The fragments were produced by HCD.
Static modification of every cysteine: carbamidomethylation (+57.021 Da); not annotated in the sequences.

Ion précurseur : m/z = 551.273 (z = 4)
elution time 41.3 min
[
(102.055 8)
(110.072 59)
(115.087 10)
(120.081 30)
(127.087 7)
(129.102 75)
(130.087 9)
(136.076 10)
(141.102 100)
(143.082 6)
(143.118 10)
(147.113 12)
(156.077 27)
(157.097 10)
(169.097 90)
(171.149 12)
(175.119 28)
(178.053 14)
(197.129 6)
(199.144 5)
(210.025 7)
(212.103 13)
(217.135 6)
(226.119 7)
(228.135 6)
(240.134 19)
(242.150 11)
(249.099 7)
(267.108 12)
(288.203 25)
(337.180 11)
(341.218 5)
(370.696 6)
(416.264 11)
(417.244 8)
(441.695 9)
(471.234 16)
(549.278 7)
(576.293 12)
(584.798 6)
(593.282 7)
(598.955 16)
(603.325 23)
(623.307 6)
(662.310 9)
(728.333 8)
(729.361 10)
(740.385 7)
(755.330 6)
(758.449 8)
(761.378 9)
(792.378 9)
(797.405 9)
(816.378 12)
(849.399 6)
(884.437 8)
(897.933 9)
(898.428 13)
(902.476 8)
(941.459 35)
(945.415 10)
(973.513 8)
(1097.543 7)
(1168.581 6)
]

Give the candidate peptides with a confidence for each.
APAPAPNKDGDAGVGSGHWELR, very strong, 99%

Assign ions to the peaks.
175.119: y1, 288.203: y2, 417.244: y3, 603.325: y4, 740.385: y5, 370.696: y5^2, 797.405: y6, 884.437: y7, 941.459: y8, 471.234: y8^2, 1097.543: y10, 549.278: y10^2, 1168.581: y11, 584.798: y11^2, 728.333: y14^2, 792.378: y15^2, 849.399: y16^2, 897.933: y17^2, 598.955: y17^3, 169.097: b2, 240.134: b3, 662.310: y13-NH3^2, 141.102: a2, 129.102: int GV-CO, 157.097: int GV, 212.103: int PN, 228.135: int AGV, 102.055: imm. E, 110.072: imm. H, 898.428: y17^2+i

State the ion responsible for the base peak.
The ion observed at m/z 141.102 is a2. It represents the first 2 residues (AP), charge 1+, minus CO.

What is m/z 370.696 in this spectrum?
m/z 370.696 is identified as y5^2, representing the last 5 residues (HWELR), charge 2+.